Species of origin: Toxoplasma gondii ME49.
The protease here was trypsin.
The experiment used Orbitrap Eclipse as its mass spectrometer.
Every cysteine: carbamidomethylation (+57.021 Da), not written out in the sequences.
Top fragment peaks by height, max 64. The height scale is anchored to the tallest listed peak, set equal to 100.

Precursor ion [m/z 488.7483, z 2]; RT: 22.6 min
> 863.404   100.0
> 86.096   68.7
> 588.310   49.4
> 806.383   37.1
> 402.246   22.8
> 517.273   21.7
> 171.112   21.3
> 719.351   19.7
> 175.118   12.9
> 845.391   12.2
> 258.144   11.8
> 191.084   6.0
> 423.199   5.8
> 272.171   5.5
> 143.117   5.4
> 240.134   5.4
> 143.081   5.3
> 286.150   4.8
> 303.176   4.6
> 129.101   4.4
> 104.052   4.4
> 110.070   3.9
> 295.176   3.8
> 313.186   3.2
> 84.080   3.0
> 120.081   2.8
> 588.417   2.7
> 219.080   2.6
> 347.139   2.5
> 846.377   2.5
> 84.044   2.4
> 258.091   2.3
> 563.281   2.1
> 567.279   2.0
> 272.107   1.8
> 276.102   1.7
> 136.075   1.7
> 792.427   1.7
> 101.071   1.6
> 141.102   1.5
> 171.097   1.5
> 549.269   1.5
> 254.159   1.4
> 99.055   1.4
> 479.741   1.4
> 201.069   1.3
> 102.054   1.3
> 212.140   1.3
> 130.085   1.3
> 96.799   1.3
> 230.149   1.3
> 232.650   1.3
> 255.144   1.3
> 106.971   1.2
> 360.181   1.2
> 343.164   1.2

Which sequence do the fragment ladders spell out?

Precursor m/z = 488.7483, charge = 2+, neutral mass = 975.482 Da.

Take water plus a proton (19.018) as the start and read the y series from the C-terminus:
y1 175.118: +156.100 = R
y2 303.176: +128.058 = Q
y3 402.246: +99.070 = V
y4 517.273: +115.027 = D
y5 588.310: +71.037 = A
y6 719.351: +131.041 = M
y7 806.383: +87.032 = S
y8 863.404: +57.021 = G
Remaining mass between the last y ion and MH+: 113.09 = L/I

The b ladder begins at 1.007 (a proton) and is read from the N-terminus:
b2 171.112: +170.105 = possibly A + V, or G + L/I (order not shown)
b3 258.144: +87.032 = S

Peptide match IGSMADVQR; calc. mass 975.481 Da. These steps cannot tell L from I.

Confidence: 0.99
Identified fragments: y1 at 175.118 | y2 at 303.176 | y3 at 402.246 | y4 at 517.273 | y5 at 588.310 | y6 at 719.351 | y6^2 at 360.181 | y7 at 806.383 | y8 at 863.404 | b2 at 171.112 | b3 at 258.144 | y2-17 at 286.150 | y8-18 at 845.391 | y8-17 at 846.377 | y8-18^2 at 423.199 | b3-18 at 240.134 | a2 at 143.117 | a3 at 230.149 | parent-18^2 at 479.741 | SM-28 internal at 191.084 | SM-18 internal at 201.069 | SM internal at 219.080 | GSM-18 internal at 258.091 | GSM internal at 276.102 | DVQ internal at 343.164 | GSMA internal at 347.139 | Imm-Q-17 at 84.044 | Imm-L/I at 86.096 | Imm-Q at 101.071 | Imm-M at 104.052